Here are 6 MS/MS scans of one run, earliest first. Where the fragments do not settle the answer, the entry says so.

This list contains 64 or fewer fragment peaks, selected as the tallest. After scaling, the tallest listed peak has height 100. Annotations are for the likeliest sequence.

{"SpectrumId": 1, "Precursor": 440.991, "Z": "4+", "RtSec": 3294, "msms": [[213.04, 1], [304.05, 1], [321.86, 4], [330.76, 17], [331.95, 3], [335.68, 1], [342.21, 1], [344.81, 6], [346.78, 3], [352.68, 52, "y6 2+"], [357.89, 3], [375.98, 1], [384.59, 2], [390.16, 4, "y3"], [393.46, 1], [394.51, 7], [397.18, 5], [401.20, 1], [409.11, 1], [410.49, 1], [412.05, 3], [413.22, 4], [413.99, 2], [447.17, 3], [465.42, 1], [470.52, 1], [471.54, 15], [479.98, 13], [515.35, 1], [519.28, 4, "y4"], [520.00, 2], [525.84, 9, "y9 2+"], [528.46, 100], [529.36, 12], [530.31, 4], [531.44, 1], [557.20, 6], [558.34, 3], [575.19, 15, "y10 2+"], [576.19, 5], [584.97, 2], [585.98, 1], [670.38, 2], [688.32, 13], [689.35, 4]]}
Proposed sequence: QYVYGVLFSLAESRK at M+1 (tentative, 40%); else something unlisted (tentative, 60%)

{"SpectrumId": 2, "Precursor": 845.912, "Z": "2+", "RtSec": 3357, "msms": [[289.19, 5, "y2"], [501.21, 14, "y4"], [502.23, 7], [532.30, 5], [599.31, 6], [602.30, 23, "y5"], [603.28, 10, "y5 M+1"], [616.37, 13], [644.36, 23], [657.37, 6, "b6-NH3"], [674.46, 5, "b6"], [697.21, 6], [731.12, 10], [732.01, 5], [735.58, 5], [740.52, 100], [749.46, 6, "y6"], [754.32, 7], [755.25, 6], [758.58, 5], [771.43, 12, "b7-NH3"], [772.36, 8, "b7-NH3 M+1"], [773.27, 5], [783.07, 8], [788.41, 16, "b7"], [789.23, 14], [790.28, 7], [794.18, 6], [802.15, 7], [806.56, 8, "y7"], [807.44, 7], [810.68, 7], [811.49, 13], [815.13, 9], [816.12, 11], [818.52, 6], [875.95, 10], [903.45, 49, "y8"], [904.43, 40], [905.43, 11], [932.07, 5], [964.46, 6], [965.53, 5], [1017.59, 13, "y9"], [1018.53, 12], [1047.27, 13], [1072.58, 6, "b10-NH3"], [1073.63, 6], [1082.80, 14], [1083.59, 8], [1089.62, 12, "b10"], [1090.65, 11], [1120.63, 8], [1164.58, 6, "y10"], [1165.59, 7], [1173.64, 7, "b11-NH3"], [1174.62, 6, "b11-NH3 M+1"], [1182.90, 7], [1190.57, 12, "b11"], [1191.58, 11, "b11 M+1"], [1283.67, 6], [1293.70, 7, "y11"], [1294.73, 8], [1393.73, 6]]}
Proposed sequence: ANIVEFNPGFTPN(deam)NR (fair, 75%); else ANIVEFNPGFTPNN(deam)R (speculative, 20%)

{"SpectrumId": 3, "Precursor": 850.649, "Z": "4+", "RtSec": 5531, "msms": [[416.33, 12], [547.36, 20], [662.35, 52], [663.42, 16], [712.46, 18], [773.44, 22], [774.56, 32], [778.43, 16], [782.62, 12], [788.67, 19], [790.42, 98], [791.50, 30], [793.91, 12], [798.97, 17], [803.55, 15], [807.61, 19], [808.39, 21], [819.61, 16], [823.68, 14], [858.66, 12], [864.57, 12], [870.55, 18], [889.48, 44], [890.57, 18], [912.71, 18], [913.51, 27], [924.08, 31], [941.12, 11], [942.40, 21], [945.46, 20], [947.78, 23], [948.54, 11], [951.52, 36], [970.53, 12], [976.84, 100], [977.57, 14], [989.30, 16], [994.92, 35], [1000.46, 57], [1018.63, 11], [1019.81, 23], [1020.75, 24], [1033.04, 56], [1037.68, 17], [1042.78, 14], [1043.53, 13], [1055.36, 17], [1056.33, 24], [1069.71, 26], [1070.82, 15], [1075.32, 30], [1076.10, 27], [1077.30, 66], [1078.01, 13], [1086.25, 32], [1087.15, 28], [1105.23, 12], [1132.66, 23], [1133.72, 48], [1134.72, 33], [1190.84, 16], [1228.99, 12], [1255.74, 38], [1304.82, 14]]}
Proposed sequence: no peptide assigned

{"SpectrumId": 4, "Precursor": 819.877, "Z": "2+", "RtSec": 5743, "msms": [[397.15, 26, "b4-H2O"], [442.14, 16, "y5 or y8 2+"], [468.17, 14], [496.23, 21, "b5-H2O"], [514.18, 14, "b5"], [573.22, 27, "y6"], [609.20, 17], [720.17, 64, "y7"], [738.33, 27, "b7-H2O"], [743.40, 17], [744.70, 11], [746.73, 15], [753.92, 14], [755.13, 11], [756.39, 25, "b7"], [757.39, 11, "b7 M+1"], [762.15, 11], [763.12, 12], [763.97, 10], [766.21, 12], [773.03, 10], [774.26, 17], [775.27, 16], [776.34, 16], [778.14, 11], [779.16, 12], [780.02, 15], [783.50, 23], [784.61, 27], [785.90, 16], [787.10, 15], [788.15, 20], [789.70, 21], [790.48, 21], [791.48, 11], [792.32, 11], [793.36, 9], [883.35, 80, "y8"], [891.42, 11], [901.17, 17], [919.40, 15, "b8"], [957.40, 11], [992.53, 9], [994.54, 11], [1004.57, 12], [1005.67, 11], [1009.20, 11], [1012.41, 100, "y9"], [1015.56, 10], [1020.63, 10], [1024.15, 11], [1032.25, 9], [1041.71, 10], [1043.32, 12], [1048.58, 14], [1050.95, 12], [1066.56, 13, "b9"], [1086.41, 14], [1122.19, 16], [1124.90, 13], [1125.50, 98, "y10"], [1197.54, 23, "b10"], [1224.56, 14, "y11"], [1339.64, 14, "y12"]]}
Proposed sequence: EGLDVLEYFMSAHGA (firm, 99%)
Calculated mass: 1637.7396 Da; Matched intensity: 48%; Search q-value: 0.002

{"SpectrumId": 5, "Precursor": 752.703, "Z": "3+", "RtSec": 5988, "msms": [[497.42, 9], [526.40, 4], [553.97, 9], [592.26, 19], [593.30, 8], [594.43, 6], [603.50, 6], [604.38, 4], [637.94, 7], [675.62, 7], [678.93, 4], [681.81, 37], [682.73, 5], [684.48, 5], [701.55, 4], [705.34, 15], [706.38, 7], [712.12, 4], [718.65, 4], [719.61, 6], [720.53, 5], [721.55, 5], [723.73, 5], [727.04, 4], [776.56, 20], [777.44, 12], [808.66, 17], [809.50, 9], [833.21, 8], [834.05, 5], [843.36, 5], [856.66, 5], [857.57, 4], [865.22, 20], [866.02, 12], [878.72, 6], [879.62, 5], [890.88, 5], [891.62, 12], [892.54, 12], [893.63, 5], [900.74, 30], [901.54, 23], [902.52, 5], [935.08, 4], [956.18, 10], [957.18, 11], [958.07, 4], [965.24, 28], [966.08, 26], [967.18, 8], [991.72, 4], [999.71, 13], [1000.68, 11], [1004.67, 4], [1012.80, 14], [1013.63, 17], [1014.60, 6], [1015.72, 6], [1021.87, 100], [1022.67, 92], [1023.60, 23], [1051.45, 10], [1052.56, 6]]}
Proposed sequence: unknown

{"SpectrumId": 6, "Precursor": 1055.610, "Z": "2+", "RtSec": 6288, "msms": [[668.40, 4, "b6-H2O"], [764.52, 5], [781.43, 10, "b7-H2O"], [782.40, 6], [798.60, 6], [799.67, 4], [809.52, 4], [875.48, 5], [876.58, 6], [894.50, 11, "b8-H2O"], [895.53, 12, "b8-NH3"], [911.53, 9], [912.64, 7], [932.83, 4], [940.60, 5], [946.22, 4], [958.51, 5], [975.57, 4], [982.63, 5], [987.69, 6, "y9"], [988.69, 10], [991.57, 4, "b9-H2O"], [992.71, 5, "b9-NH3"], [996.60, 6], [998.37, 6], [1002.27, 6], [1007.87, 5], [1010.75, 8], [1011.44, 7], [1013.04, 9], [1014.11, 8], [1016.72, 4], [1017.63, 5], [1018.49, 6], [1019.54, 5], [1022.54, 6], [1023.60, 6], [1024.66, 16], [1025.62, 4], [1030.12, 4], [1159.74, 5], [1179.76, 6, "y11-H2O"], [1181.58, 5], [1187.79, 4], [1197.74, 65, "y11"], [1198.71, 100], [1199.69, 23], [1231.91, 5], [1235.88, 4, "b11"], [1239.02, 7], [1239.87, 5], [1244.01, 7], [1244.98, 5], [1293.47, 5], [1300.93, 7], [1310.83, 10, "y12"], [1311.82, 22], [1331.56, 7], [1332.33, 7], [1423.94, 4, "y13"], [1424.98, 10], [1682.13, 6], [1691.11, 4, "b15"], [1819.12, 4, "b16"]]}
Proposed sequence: ISN(deam)IQELLPILEQVVQSGK at M+1 (speculative, 25%); else ISNIQ(deam)ELLPILEQVVQSGK at M+1 (speculative, 20%); else ISNIQELLPILEQ(deam)VVQSGK at M+1 (speculative, 10%); else something unlisted (tentative, 45%)

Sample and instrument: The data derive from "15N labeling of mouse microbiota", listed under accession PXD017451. The study follows the in vivo turnover of gut microbiota proteins in mice by feeding a 15N-labelled diet and collecting stool over 10 time points. Heavy-labelled samples were mixed 1:1 with an unlabelled day 0 reference and analysed by metaproteomics with protein stable isotope probing. The sample: organism: Mus musculus gut microbiota; material: stool; treatment: 15N-labelled diet; mixture: labelled sample plus unlabelled day 0 reference. Proteolysis: trypsin. For these measurements the instrument was LTQ Orbitrap Elite and fragmentation was done by CID. Fragment m/z values are accurate only to about 0.5.